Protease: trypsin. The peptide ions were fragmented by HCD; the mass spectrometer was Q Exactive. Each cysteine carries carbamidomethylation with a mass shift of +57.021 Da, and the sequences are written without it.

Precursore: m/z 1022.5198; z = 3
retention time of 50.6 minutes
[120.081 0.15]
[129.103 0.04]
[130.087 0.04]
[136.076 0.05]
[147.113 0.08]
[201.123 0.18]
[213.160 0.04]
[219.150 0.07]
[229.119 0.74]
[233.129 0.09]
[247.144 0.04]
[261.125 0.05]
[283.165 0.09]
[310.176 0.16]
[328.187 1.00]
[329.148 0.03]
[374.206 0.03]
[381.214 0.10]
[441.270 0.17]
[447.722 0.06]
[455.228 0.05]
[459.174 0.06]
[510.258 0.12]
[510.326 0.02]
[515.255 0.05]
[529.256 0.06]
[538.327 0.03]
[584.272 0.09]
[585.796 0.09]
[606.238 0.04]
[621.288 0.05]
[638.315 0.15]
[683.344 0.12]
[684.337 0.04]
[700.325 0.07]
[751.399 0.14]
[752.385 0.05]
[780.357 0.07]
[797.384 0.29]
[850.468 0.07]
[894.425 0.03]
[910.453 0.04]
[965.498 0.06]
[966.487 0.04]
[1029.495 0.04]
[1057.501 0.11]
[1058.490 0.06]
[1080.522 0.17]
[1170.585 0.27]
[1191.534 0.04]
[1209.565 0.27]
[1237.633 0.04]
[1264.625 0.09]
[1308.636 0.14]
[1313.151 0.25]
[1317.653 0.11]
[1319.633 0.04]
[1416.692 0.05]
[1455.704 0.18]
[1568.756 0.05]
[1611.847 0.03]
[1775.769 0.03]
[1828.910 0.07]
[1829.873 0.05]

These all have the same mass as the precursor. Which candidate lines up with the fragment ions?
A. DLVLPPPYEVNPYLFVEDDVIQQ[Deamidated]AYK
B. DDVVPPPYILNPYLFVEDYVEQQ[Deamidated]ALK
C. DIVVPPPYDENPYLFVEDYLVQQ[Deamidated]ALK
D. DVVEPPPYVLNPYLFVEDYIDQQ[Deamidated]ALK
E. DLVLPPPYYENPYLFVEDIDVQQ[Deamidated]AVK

DLVLPPPYEVNPYLFVEDDVIQQ[Deamidated]AYK, listed as A. b and y ions that find a matching peak: 19 for A, 1 for B, 3 for C, 1 for D and 7 for E.

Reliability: confident, 98%
Assigned peaks:
* 328.19 = b3
* 229.12 = b2
* 1209.57 = y10
* 1313.15 = y22^2
* 1455.70 = y12
* 201.12 = a2
* 1080.52 = y9
* 441.27 = b4
* 310.18 = y2
* 120.08 = imm F
* 638.32 = y5
* 1308.64 = y11
* 751.40 = y6
* 510.26 = y4
* 683.34 = internal PPPYEV
* 381.21 = y3
* 1264.63 = y21^2
* 584.27 = internal PPPYE
* 233.13 = internal PY-CO
* 147.11 = y1
* 850.47 = y7
* 219.15 = internal FV-CO
* 1828.91 = y15
* 965.50 = y8
* 459.17 = internal VEDD
* 621.29 = y5-NH3
* 261.13 = internal PY
* 455.23 = internal PPPY
* 136.08 = imm Y
* 129.10 = y1-H2O
* 247.14 = internal FV
* 213.16 = internal LV
* 130.09 = y1-NH3
* 329.15 = internal QQ[Deamidated]A
* 374.21 = internal PYL
* 538.33 = b5
* 510.33 = a5